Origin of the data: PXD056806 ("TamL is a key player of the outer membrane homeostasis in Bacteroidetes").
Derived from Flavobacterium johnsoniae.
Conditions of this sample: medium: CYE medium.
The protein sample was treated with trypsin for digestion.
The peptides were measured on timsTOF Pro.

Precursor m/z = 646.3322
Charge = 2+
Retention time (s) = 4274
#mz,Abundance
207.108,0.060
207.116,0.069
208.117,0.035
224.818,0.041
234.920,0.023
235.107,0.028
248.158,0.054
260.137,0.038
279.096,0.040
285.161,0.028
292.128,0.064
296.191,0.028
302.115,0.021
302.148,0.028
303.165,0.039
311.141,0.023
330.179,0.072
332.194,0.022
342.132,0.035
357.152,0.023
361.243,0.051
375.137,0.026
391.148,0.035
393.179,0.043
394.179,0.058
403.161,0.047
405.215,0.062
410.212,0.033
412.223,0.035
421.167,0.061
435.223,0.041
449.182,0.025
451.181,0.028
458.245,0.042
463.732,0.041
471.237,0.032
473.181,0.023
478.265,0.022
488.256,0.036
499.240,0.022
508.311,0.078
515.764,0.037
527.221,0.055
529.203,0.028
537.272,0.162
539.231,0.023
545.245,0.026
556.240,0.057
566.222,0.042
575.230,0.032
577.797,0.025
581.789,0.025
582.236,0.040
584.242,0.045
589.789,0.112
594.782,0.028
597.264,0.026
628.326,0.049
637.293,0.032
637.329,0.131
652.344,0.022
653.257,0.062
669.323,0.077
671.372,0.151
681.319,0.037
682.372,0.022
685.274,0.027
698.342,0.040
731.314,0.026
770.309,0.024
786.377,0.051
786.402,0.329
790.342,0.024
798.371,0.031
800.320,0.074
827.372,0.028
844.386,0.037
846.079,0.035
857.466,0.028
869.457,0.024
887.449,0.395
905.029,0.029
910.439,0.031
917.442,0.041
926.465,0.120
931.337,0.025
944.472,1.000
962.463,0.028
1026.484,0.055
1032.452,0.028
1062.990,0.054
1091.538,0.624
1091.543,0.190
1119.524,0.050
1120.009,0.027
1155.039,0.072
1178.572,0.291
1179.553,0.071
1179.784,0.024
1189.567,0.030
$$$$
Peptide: ISFGTDYFITK (0.50); alternatively LSFGTDYFITK (0.50)
The I/L forms fit the peaks equally well.
Precursor neutral mass: 1290.650 Da
Matched peaks under the best match: 235.107 is internal SF | 248.158 is y2 | 279.096 is internal DY | 292.128 is internal SFG | 311.141 is internal YF | 330.179 is b3-H2O | 361.243 is y3 | 393.179 is internal SFGT | 405.215 is b4 | 421.167 is internal FGTD | 435.223 is y7-H2O 2+ | 463.732 is y8-H2O 2+ | 488.256 is b5-H2O | 508.311 is y4 | 537.272 is y9-H2O 2+ | 589.789 is y10 2+ | 637.329 is prec-H2O 2+ | 671.372 is y5 | 786.402 is y6 | 887.449 is y7 | 926.465 is y8-H2O | 944.472 is y8 | 1026.484 is b9-H2O | 1091.543 is y9 | 1178.572 is y10